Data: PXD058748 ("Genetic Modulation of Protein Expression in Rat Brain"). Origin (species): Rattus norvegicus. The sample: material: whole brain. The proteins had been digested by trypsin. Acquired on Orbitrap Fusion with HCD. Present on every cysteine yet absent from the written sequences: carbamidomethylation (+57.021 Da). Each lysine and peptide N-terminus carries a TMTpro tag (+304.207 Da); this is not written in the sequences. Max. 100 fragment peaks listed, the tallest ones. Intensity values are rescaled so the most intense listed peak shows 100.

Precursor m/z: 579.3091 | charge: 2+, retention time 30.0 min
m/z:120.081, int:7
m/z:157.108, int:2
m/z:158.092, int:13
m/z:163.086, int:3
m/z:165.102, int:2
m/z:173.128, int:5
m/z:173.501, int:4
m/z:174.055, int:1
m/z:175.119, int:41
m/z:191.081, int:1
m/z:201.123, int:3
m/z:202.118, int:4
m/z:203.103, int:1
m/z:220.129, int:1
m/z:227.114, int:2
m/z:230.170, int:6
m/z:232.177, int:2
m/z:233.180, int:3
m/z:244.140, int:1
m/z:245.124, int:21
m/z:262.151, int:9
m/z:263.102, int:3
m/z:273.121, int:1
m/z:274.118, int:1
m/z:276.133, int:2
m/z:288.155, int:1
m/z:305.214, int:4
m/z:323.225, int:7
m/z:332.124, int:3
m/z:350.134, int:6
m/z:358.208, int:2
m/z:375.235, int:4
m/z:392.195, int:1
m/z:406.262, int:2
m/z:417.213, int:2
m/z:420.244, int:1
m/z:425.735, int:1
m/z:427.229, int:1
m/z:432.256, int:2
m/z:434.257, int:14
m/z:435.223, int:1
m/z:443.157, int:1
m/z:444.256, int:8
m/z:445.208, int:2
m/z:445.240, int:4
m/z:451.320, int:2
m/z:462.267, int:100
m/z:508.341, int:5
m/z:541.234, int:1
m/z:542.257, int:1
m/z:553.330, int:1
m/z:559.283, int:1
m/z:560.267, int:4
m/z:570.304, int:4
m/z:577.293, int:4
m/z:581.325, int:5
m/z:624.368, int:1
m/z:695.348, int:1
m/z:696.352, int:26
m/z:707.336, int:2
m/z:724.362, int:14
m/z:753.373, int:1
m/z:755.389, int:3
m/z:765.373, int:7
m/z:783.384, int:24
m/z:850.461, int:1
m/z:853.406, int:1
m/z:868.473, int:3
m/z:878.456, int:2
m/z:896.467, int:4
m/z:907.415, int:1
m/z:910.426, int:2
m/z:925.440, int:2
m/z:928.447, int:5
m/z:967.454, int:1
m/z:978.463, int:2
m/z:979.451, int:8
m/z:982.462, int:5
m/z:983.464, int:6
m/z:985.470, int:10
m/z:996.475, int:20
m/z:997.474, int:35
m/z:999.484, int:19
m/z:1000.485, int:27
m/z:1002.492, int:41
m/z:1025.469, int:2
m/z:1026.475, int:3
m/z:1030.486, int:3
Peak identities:
mz,ion
120.081,imm(F)
157.108,y1-18
158.092,y1-17
173.128,int SI-28
175.119,y1
201.123,int SI
244.140,y2-18
245.124,y2-17
262.151,y2
263.102,int FD
288.155,int SIS
305.214,whole tag
332.124,int FDS-18
350.134,int FDS
358.208,y3-17
375.235,y3
406.262,a1
434.257,b1
444.256,y4-18
445.240,y4-17
462.267,y4
553.330,a2
559.283,y5-18
560.267,y5-17
570.304,precursor-18^2
577.293,y5
581.325,b2
696.352,b3
707.336,y6-17
724.362,y6
755.389,a4
765.373,b4-18
783.384,b4
868.473,a5
878.456,b5-18
896.467,b5
Candidates, best first:
  EFDSISR, 99%
Mods: only the fixed ones
Elemental formula: C44[13C]7H81N11[15N]2O17
Monoisotopic mass: 1156.6049 Da
Mass error: -1.1 ppm
Bond coverage: 6 of 6
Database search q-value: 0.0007
Protein match: Beta-soluble NSF attachment protein (Napb, P85969)